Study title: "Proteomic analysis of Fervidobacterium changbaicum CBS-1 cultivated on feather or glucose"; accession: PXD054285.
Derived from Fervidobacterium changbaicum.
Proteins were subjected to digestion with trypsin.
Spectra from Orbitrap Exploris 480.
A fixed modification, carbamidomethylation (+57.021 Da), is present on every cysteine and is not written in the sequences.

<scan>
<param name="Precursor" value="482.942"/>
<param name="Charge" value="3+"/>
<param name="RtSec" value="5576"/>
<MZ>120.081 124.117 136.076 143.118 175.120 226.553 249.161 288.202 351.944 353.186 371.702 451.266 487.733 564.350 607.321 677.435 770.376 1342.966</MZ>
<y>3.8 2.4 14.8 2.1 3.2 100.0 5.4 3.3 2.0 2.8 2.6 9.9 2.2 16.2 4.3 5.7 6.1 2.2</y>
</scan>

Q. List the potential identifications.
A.
* EHGLLGYILYLR [99%]

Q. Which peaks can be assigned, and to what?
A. y4 = 564.350, immonium Y = 136.076, y3 = 451.266, b7 = 770.376, y5 = 677.435, b6 = 607.321, y2 = 288.202, y1 = 175.120